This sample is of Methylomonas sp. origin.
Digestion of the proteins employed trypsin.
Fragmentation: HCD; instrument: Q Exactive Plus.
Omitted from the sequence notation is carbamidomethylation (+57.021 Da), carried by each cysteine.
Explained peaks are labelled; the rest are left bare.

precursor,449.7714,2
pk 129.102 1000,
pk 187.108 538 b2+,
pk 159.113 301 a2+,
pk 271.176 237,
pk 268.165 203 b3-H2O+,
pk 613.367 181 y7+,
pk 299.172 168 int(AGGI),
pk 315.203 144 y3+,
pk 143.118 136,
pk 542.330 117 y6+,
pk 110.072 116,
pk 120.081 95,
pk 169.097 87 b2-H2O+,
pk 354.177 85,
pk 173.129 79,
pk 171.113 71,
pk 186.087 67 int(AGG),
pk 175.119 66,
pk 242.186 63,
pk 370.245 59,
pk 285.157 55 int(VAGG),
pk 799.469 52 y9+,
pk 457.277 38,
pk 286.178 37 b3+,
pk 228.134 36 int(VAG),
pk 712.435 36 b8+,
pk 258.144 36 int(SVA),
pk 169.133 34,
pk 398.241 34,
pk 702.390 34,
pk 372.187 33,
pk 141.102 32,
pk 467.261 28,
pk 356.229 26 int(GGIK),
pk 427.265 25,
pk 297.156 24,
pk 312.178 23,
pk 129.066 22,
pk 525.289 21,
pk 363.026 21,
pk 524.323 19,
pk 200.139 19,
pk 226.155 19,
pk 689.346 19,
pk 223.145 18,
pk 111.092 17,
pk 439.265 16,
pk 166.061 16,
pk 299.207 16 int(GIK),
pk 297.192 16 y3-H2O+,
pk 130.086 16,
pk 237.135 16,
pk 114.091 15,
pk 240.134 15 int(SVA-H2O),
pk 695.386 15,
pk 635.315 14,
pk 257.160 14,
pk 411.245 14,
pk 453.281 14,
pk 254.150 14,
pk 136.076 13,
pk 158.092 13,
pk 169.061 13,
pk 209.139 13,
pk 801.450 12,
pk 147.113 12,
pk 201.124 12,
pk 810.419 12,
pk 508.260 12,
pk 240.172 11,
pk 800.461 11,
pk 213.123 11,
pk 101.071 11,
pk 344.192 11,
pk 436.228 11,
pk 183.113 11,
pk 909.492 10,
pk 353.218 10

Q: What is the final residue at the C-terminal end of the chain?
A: The residue is alanine (A).

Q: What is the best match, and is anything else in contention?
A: VSVAGGIKPA
Confidence: 99%

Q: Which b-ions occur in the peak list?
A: b2, b3 and b8.

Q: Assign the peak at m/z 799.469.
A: Assignment for m/z 799.469: y9+, i.e. the last 9 residues (SVAGGIKPA), charge 1+.

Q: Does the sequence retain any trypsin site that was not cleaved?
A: The peptide contains none.